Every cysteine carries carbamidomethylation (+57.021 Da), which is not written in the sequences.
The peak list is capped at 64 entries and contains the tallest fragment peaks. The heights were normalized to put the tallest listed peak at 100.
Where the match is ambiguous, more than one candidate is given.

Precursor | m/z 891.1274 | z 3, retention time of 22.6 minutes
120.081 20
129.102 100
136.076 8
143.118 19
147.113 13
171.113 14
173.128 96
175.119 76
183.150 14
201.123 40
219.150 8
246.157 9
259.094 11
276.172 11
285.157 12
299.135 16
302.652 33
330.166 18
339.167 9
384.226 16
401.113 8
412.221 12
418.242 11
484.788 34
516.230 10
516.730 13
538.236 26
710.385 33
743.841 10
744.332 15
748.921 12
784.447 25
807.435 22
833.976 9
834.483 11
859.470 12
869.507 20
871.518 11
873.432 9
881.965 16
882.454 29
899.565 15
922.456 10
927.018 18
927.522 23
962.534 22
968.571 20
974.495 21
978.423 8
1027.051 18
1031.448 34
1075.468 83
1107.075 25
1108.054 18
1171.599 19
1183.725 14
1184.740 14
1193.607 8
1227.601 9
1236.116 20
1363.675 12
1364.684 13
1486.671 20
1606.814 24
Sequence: SIEECEADAVAGRFPAPPQFVRPK
Confidence: strong
PTMs: only the fixed ones; Chemical formula: C118H183N33O36S; Matched intensity: 43%; Protein: Delta-aminolevulinic acid dehydratase (LOC100843029, I1GKA8); Location: 63-86; Protein's organism: Brachypodium distachyon; Observed mass: 2670.360 Da; Residues the ladder does not order: S1-I2, G12-A16, P18-P23
Fragment matches:
imm F 120.08
y1-H2O 129.10
y1 147.11
a2 173.13
b2 201.12
b3 330.17
y8 2+ 484.79
y13 2+ 748.92
y14 2+ 784.45
y15 2+ 833.98
y15 2+ M+1 834.48
y16 2+ 869.51
y7 871.52
y17 2+ 927.02
y17 2+ M+1 927.52
y18 2+ 962.53
y8 968.57
y19 2+ 1027.05
y20 2+ 1107.08
y21 2+ 1171.60
y22-NH3 2+ 1227.60
y22 2+ 1236.12

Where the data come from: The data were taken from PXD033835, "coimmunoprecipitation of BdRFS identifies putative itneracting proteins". Species: Brachypodium distachyon. Conditions of this sample: material: leaf; health: healthy; extract: co-immunoprecipitation eluate, in-gel trypsin digest. For digestion, trypsin was used. Tandem mass spectra were obtained on Q Exactive HF by means of HCD fragmentation.